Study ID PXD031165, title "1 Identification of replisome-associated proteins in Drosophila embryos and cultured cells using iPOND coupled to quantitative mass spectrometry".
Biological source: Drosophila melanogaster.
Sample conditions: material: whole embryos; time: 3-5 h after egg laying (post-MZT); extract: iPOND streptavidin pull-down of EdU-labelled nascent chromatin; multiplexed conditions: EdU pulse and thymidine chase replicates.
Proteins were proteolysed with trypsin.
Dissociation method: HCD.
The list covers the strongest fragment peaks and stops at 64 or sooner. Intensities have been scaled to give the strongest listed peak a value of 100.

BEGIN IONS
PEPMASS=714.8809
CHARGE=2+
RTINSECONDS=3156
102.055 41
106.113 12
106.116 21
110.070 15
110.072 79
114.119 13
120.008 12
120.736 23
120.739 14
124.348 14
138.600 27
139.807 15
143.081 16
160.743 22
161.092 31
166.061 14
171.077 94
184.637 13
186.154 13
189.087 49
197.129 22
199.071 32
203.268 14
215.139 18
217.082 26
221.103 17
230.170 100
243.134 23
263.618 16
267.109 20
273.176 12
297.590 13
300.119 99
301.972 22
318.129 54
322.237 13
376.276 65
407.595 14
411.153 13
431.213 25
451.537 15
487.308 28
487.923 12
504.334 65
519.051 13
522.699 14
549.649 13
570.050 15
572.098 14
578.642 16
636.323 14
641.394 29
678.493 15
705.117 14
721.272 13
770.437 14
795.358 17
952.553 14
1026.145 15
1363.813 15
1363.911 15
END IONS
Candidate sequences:
* TSELVEEHQK(+229.16) 99%
Elemental formula: C58[13C]4H102N15[15N]O22 | Theoretical neutral mass: 1427.7459 Da | Explained intensity: 58% | Bond coverage: 7 of 9 | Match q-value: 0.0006 | Order not shown by the fragments: T1-S2, V5-E6
Fragment assignments:
- 230.170: intact tag
- 300.119: b3-H2O
- 171.077: b2-H2O
- 110.072: imm. H
- 376.276: y1
- 504.334: y2
- 318.129: b3
- 189.087: b2
- 102.055: imm. E
- 199.071: int SE-H2O
- 161.092: a2
- 641.394: y3
- 487.308: y2-NH3
- 217.082: int SE
- 431.213: b4
- 243.134: int EL
- 267.109: int EH
- 215.139: int EL-CO
- 770.437: y4